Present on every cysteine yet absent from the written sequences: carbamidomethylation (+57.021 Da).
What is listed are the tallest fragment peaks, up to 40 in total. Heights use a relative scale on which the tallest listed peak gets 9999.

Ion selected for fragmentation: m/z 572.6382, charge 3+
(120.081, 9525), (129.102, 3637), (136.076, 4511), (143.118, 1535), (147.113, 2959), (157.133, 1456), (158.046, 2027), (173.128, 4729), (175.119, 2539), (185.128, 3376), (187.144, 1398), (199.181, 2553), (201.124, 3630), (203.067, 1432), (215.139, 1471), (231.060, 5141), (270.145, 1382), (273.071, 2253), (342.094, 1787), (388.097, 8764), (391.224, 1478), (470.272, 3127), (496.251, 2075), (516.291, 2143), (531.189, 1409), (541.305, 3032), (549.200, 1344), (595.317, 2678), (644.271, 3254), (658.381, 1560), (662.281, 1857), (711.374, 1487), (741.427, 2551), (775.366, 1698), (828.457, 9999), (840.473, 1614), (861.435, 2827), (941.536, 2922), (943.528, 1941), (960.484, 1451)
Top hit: M(+15.99)ENASLLLSSLAHVSK, firm
Elemental formula: C73H126N20O25S
Monoisotopic mass: 1714.8924 Da
Intensity explained: 32%
Cleavages seen: 8 of 15
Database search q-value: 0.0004
From protein: Podocin (NPHS2, Q9NP85)
Taxon: Homo sapiens
Observed mass: 1714.893 Da
Order not fixed by the main ion series: M1-S5, S10-L11, H13-S15
Explained peaks: [(147.113, "y1"), (470.272, "y4"), (541.305, "y5"), (741.427, "y7"), (828.457, "y8"), (941.536, "y9"), (549.200, "b5"), (662.281, "b6"), (775.366, "b7"), (129.102, "y1-H2O"), (531.189, "b5-H2O"), (644.271, "b6-H2O")]

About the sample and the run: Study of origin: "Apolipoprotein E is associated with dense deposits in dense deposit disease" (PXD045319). Biological source: Homo sapiens. Recorded for this sample: material: laser-microdissected glomeruli (FFPE kidney biopsy). Proteins were digested with trypsin.